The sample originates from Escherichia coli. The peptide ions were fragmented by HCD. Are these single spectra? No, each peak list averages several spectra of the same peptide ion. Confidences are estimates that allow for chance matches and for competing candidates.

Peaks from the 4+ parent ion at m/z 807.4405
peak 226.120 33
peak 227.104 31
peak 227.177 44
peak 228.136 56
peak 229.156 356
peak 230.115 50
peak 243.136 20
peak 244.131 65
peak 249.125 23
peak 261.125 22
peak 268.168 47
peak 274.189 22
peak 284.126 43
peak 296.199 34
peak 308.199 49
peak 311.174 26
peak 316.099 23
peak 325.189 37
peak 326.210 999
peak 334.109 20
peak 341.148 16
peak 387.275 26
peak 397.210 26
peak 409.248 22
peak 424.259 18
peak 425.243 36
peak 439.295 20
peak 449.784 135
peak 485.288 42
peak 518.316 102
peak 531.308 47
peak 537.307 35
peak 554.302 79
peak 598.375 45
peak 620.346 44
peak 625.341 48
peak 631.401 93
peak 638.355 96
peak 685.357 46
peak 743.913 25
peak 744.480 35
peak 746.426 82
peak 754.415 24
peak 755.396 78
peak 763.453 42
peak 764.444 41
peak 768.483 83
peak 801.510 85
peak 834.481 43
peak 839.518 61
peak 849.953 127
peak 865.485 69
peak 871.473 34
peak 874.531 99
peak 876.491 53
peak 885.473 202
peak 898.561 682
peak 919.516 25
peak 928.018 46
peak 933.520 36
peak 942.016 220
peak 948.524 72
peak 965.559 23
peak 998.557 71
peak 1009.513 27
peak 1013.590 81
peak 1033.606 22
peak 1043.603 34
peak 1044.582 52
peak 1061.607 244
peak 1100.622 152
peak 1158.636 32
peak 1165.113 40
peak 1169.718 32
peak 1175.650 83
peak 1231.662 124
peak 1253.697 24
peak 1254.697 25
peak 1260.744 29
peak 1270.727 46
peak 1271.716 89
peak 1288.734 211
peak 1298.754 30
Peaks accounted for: [(274.189, "y2 +VR"), (387.275, "y3 +L"), (631.401, "y5 +IM"), (744.480, "y6 +L"), (801.510, "y7 +G"), (898.561, "y8 +P"), (449.784, "y8++"), (1013.590, "y9 +D"), (1100.622, "y10 +S"), (1231.662, "y11 +M"), (865.485, "y24+++"), (249.125, "b2 +TF"), (518.316, "b4 +IR"), (746.426, "b6 +DL"), (1169.718, "b10"), (1298.754, "b11 +E"), (743.913, "b13++ +MG"), (849.953, "b15++ +PD"), (885.473, "b16++ +A"), (942.016, "b17++ +L"), (998.557, "b18++ +I"), (1165.113, "b21++ +MSD"), (227.177, "internal LI"), (268.168, "internal PGL"), (284.126, "internal PDA"), (296.199, "internal PVV"), (316.099, "internal MSD-H2O"), (334.109, "internal MSD"), (341.148, "internal GPDA"), (397.210, "internal PDAL"), (425.243, "internal PVVE")]
ID: TFIRDLKPVVEMGPDALIMSDPGLIMLVR (0.99)
PTMs: none | Chemical formula: C145H244N36O40S3 | Calculated monoisotopic mass: 3225.7328 Da | Source protein: tRNA hydroxylation protein P (trhP, P76403) | Organism: Escherichia coli